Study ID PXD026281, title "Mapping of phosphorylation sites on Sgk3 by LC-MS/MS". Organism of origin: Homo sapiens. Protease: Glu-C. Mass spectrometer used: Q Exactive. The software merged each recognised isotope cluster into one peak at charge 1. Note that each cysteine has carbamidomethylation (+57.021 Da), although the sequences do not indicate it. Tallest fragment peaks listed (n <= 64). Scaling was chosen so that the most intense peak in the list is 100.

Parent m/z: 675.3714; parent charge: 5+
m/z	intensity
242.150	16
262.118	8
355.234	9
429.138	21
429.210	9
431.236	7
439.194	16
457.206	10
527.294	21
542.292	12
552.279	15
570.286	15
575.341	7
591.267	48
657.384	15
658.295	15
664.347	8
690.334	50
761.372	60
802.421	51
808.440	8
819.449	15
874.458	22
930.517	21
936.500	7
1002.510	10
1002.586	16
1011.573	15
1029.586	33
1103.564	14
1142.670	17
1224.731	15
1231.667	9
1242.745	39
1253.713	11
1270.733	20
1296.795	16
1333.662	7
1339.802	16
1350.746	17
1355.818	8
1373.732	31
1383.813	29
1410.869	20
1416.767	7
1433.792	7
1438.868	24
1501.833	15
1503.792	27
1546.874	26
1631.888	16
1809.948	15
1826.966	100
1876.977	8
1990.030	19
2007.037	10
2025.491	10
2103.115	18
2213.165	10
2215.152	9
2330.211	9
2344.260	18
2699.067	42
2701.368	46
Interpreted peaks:
- y3 +QQR, 431.236
- y4 +C, 591.267
- y5 +V, 690.334
- y6 +A, 761.372
- y7 +L, 874.458
- y8 +Q, 1002.510
- y9 +T, 1103.564
- y10 +K, 1231.667
- y12 +AA, 1373.732
- y13 +K, 1501.833
- y14²⁺ +N, 808.440
- y16 +PN, 1826.966
- y17 +Y, 1990.030
- y18 +L, 2103.115
- y20 +LQ, 2344.260
- b5, 527.294
- b7 +FQ, 802.421
- b8 +K, 930.517
- b9 +V, 1029.586
- b10 +L, 1142.670
- b11 +Q, 1270.733
- b12 +L, 1383.813
- b13 +Y, 1546.874
- y16-NH3, 1809.948
- y19-H2O, 2213.165
- b9-H2O, 1011.573
- a12, 1355.818
- int(LQ), 242.150
- int(LQL), 355.234
Match: LARADFQKVLQLYPNNKAAKTQLAVCQQR
Est. probability: 99%
Alternative assignments: -
Formula: C148H246N46O42S | Calculated monoisotopic mass: 3371.8248 Da | Matched intensity: 57% | Cleavages seen: 19 of 28 | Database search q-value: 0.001 | Protein match: Peptidyl-prolyl cis-trans isomerase FKBP4 (FKBP4, Q02790) | Residues: 371-399 | Species: Homo sapiens | Neutral mass: 3371.821 Da | Order not shown by the fragments: L1-D5, F6-Q7, P14-N15, Q27-R29